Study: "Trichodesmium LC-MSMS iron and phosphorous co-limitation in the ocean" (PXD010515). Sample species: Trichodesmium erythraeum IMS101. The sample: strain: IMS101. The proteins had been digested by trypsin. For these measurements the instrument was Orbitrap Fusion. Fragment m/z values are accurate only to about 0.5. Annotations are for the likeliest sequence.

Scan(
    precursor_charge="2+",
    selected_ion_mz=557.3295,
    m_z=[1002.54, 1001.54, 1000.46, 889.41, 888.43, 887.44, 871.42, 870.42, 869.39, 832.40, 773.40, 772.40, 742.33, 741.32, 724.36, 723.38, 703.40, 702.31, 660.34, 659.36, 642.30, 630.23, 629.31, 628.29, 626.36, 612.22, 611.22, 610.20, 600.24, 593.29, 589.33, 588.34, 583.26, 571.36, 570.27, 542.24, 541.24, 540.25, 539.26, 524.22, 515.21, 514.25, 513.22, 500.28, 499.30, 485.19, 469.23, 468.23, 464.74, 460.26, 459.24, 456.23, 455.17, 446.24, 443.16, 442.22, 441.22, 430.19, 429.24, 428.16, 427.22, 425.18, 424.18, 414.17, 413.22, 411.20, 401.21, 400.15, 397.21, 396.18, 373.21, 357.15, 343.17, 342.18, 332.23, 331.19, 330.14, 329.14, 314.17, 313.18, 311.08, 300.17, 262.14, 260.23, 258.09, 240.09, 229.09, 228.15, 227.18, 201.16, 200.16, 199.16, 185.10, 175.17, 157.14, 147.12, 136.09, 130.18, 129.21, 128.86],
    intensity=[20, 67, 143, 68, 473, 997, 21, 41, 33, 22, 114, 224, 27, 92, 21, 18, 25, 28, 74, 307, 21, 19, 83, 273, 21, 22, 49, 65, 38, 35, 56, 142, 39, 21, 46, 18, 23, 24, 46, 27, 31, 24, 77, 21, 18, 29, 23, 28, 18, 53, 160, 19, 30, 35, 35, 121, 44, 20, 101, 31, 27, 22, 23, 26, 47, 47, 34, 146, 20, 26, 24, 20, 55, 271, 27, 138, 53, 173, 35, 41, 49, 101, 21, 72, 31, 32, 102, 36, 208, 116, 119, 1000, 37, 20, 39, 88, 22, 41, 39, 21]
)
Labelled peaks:
mz,ion
147.12,y1
199.16,a2
227.18,b2
260.23,y2
313.18,y3-H2O
331.19,y3
342.18,b3
427.22,a4
441.22,y4-H2O
442.22,y4-NH3
443.16,y4-NH3 isotope
455.17,b4
459.24,y4
460.26,y4 isotope
570.27,y5-H2O
588.34,y5
589.33,y5 isotope
642.30,y6-NH3
659.36,y6
660.34,y6 isotope
772.40,y7
773.40,y7 isotope
870.42,y8-NH3
871.42,y8-NH3 isotope
887.44,y8
888.43,y8 isotope
1000.46,y9
1001.54,y9 isotope
Proposed sequence: IIDLAEQAIK
Reliability: 0.99
PTMs: none | Chemical formula: C50H88N12O16 | Calculated mass: 1112.6441 Da | Matched intensity: 61% | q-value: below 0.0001 | Source protein: RNA-binding S4 (Tery_4198, Q10X22) | Protein positions: 20-29 | Residues the ladder does not order: none